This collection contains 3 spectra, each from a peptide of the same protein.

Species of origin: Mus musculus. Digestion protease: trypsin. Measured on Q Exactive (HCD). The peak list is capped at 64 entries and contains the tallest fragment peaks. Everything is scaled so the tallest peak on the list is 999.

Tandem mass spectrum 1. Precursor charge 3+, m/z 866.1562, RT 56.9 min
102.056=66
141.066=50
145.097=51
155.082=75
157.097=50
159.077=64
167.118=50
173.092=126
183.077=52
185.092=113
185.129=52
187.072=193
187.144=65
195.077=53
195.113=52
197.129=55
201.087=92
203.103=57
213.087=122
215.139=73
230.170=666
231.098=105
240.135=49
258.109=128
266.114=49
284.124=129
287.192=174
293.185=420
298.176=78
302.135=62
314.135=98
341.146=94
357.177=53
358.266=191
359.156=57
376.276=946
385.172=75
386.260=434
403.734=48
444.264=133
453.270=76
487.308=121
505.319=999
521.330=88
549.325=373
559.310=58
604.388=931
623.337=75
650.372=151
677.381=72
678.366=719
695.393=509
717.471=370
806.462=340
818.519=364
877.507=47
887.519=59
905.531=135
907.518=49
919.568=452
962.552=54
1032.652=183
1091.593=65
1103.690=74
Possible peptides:
- GVYEK[TMT6plex]VGEATETALTTLVEK[TMT6plex] | confident
Peaks accounted for: y1 = 376.28, y2 = 505.32, y3 = 604.39, y4 = 717.47, y5 = 818.52, y6 = 919.57, y7 = 1032.65, y8 = 1103.69, b2 = 157.10, b5 = 806.46, b5++ = 403.73, b6 = 905.53, b6++ = 453.27, b7 = 962.55, b8 = 1091.59, y1-H2O = 358.27, y2-H2O = 487.31, b6-H2O = 887.52, b6-H2O++ = 444.26, b10-H2O++ = 623.34, int(AT-CO) = 145.10, int(AT-H2O) = 155.08, int(GE-CO) = 159.08, int(AT) = 173.09, int(EA-H2O) = 183.08, int(TT-H2O) = 185.09, int(AL) = 185.13, int(GE) = 187.07, int(LT-CO) = 187.14, int(LT-H2O) = 197.13, int(EA) = 201.09, int(TT) = 203.10, int(TE-H2O) = 213.09, int(LT) = 215.14, int(TE) = 231.10, int(GEA) = 258.11, int(EAT-H2O) = 284.12, int(EAT) = 302.14, int(VGEA) = 357.18, int(GEAT) = 359.16, int(YEK[TMT6plex]) = 650.37, immonium E = 102.06, whole tag = 230.17

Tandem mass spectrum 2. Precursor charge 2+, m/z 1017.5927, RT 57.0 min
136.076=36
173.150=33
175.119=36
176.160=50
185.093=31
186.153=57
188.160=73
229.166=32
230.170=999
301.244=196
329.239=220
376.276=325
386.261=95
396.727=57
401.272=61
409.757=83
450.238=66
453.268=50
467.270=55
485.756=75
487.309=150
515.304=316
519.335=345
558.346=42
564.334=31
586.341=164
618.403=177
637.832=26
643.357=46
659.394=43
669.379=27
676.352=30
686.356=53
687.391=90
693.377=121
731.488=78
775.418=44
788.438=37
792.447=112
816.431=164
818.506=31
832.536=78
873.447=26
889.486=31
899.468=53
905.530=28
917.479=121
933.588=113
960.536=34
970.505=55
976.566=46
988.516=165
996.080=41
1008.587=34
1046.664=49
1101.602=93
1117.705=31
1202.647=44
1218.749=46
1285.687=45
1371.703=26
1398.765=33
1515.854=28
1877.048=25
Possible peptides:
- [TMT6plex]-VGEATETALTTLVE[Methyl]K[TMT6plex] | fairly confident
Peaks accounted for: y1 = 376.28, y2 = 519.34, y3 = 618.40, y4 = 731.49, y5 = 832.54, y6 = 933.59, y7 = 1046.66, y8 = 1117.71, y9 = 1218.75, b1 = 329.24, b2 = 386.26, b3 = 515.30, b4 = 586.34, b5 = 687.39, b6 = 816.43, b7 = 917.48, b8 = 988.52, b9 = 1101.60, b10 = 1202.65, b13 = 1515.85, b5-H2O = 669.38, b7-H2O = 899.47, b8-H2O = 970.51, b11-H2O = 1285.69, b12-H2O = 1398.77, a1 = 301.24, a3 = 487.31, a4 = 558.35, a5 = 659.39, a6 = 788.44, a7 = 889.49, prec-H2O++ = 1008.59, whole tag = 230.17

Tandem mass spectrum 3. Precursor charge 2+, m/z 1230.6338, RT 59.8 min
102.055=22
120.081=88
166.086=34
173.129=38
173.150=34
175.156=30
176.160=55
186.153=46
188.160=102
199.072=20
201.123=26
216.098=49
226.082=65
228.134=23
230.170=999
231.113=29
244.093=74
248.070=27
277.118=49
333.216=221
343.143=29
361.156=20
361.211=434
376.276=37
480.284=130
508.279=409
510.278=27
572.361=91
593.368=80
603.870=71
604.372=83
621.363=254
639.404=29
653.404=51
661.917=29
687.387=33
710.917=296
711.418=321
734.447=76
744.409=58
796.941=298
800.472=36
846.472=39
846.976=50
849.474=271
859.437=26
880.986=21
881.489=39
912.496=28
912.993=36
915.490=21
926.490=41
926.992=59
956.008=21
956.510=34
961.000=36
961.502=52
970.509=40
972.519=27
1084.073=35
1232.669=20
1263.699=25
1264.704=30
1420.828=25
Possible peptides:
- [TMT6plex]-MFIIDK[TMT6plex]VDGDVC[Carbamidomethyl]SLNEF | confident
Peaks accounted for: y1 = 166.09, b1 = 361.21, b2 = 508.28, b3 = 621.36, b4 = 734.45, b5 = 849.47, b8 = 1420.83, b8++ = 710.92, b10++ = 796.94, b11++ = 846.47, b12++ = 926.49, y2-H2O = 277.12, b13-H2O++ = 961.00, b13-NH3++ = 961.50, a1 = 333.22, a2 = 480.28, a3 = 593.37, int(SL-CO) = 173.13, int(SL) = 201.12, int(NE-CO) = 216.10, int(NE-H2O) = 226.08, int(LN) = 228.13, int(NE) = 244.09, int(C[Carbamidomethyl]S) = 248.07, int(C[Carbamidomethyl]SL-H2O) = 343.14, int(C[Carbamidomethyl]SL) = 361.16, int(DK[TMT6plex]V) = 572.36, int(DK[TMT6plex]VD) = 687.39, immonium E = 102.06, immonium F = 120.08, whole tag = 230.17, b8++ iso1 = 711.42, b11++ iso1 = 846.98, b12++ iso1 = 926.99

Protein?
Sarcoplasmic/endoplasmic reticulum calcium ATPase 1 (Atp2a1, Q8R429).

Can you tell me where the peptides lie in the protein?
MFIIDKVDGDVCSLNEF (366-382), GVYEKVGEATETALTTLVEK (432-451), VGEATETALTTLVEK (437-451).

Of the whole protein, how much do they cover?
They cover 37 of 994 residues (4%).